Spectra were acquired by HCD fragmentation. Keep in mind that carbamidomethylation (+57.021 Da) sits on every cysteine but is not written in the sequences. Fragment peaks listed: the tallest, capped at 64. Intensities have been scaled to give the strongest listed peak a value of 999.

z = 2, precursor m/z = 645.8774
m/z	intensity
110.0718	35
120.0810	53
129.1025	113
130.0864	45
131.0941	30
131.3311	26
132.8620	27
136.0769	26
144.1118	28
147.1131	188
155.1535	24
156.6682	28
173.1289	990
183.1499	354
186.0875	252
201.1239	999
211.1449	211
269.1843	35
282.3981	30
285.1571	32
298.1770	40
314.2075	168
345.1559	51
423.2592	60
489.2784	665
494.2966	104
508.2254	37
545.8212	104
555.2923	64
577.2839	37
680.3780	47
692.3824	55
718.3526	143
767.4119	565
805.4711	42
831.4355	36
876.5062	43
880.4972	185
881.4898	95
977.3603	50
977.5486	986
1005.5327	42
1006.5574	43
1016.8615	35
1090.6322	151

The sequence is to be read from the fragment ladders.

The neutral mass of the precursor (m/z 645.8774, 2+) is 1289.740 Da.

y series, read from the C-terminus, starting from water plus a proton (19.018):
y1 147.1131: +128.0953 = K
y3 423.2592: +276.1461 = a gap, perhaps L/I + Y
y4 494.2966: +71.0374 = A
y5 680.3780: +186.0814 = W
y6 767.4119: +87.0339 = S
y7 880.4972: +113.0853 = L/I
y8 977.5486: +97.0514 = P
y9 1090.6322: +113.0836 = L/I
What is left from the last y ion to MH+: 200.12 = a gap, perhaps L/I + S, or T + V

For the b series, read from the N-terminus and start from a proton (1.007):
b2 201.1239: +200.1166 = a gap, perhaps L/I + S, or T + V
b3 314.2075: +113.0836 = L/I

So far the sequence reads {200.1166}LPLSWA{276.1461}K, with masses in place of the unread parts. Mass does not tell L from I, so L stands for either.

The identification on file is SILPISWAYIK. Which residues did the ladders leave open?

SI weighs 200.116, for the gap of 200.1166.
YI weighs 276.147, for the gap of 276.1461.
Whole peptide: calculated 1289.738 Da, measured 1289.740.

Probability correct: 99%
Peak annotations: y1+ 147.1131 | y3+ 423.2592 | y4+ 494.2966 | y5+ 680.3780 | y6+ 767.4119 | y7+ 880.4972 | y8+ 977.5486 | y8++ 489.2784 | y9+ 1090.6322 | y9++ 545.8212 | b2+ 201.1239 | b3+ 314.2075 | y1-H2O+ 129.1025 | y1-NH3+ 130.0864 | a2+ 173.1289 | int(LP-CO) 183.1499 | int(LP) 211.1449 | int(PIS) 298.1770 | int(SWA) 345.1559 | int(PISWA) 555.2923 | int(PISWAY) 718.3526 | imm. Y 136.0769